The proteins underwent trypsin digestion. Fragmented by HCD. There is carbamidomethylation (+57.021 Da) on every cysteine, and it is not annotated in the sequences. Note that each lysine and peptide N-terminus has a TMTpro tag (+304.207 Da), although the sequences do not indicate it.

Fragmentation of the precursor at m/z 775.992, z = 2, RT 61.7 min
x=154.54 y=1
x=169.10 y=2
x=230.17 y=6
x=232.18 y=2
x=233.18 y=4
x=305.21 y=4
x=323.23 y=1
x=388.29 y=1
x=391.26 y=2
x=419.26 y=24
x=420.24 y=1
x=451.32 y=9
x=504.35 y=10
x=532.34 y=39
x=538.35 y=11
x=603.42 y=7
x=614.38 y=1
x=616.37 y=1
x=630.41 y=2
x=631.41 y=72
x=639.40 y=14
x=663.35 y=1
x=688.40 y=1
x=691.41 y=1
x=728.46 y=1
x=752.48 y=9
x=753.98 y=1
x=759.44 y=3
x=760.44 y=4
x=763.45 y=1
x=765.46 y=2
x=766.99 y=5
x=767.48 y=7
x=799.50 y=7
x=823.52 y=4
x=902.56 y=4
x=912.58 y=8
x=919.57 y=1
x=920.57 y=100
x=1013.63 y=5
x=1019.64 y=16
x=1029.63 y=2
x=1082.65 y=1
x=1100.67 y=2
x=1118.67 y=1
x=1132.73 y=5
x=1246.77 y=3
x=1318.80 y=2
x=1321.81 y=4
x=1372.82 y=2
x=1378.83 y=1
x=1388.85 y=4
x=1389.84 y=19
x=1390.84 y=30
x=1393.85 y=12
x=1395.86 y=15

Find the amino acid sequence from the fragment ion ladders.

The 2+ precursor at m/z 775.992 corresponds to a neutral mass of 1549.969 Da.

y series, C-terminal residue first, counted from water plus a proton (19.018):
y1 451.32: +432.30 = K(+304.21)
y2 538.35: +87.03 = S
y3 639.40: +101.05 = T
y4 752.48: +113.08 = L/I
y5 823.52: +71.04 = A
y6 920.57: +97.05 = P
y7 1019.64: +99.07 = V
y8 1132.73: +113.09 = L/I
From the final y ion to the whole peptide (MH+): 418.25 = N with the terminal +304.21

With a proton (1.007) as the starting point, the b ladder from the N-terminus reads:
b1 419.26: +418.25 = N with the terminal +304.21
b2 532.34: +113.08 = L/I
b3 631.41: +99.07 = V
b4 728.46: +97.05 = P
b5 799.50: +71.04 = A
b6 912.58: +113.08 = L/I
b7 1013.63: +101.05 = T
b8 1100.67: +87.04 = S
Whole peptide (MH+, less water) minus the last b ion: 432.30 = K(+304.21)

For the matched peptide, NIVPALTSK, the calculated mass is 1549.969 Da. The ladders do not distinguish L from I.

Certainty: near certain
Annotated peaks: 169.10: int. PA, 305.21: intact tag, 391.26: a1, 419.26: b1, 451.32: y1, 504.35: a2, 532.34: b2, 538.35: y2, 603.42: a3, 614.38: b3-NH3, 631.41: b3, 639.40: y3, 728.46: b4, 752.48: y4, 766.99: prec-H2O²⁺, 767.48: prec-NH3²⁺, 799.50: b5, 823.52: y5, 902.56: y6-H2O, 912.58: b6, 920.57: y6, 1013.63: b7, 1019.64: y7, 1082.65: b8-H2O, 1100.67: b8, 1132.73: y8